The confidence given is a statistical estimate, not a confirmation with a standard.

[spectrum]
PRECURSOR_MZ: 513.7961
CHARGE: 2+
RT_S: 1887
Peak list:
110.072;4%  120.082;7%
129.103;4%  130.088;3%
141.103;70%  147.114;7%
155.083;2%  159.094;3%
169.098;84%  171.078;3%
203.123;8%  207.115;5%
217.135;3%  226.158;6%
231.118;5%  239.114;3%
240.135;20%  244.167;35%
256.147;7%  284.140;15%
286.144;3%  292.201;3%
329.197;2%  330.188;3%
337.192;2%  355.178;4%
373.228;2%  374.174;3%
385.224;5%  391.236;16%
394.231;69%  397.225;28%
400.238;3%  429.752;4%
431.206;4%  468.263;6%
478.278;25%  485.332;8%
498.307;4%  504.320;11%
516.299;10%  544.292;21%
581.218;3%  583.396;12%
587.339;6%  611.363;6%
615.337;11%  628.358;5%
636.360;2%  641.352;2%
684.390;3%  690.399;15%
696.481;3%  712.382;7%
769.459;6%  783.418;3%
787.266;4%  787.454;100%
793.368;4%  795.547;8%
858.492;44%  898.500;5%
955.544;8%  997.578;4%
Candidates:
1) APAPWLFPK	very high
Modified residues: none; Chemical formula: C53H75N11O10; Theoretical neutral mass: 1025.5698 Da; Bond coverage: 8 of 8; Precursor neutral mass: 1025.578 Da; Order not shown by the fragments: none
Peak assignments: y6 = 787.45 | b2 = 169.10 | a2 = 141.10 | y6^2 = 394.23 | y7 = 858.49 | y2 = 244.17 | internal PWL = 397.23 | y8^2 = 478.28 | internal PWLF = 544.29 | b3 = 240.14 | y3 = 391.24 | y5 = 690.40 | internal PW = 284.14 | y4 = 504.32 | y8 = 955.54 | y1 = 147.11 | internal PW-CO = 256.15 | internal PAPWLF = 712.38 | F immonium = 120.08 | y2-H2O = 226.16 | internal APWL = 468.26 | internal APW = 355.18 | y7^2 = 429.75 | y1-H2O = 129.10 | W immonium = 159.09 | y1-NH3 = 130.09 | b7 = 783.42 | b6 = 636.36 | b4 = 337.19 | y3-H2O = 373.23 | internal PWLFP = 641.35
Further peaks fit a co-eluting peptide: IGPFEVESALITHK, charge 3, m/z 514.29; its peaks: y3 = 385.22 | y4 = 498.31 | y7 = 769.46 | y8 = 898.50 | y9 = 997.58

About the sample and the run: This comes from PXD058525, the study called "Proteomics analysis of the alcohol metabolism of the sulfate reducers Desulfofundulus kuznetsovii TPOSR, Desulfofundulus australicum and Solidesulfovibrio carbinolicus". Recorded for this sample: material: cells; genotype: wild type; treatment: electron donor: ethanol; dose: 20 mM; medium: sulfate basal medium with cobalt and vitamin B12; time: mid-exponential phase. The protease here was trypsin. Peptides were fragmented with HCD and the spectra were recorded on Orbitrap Exploris 480.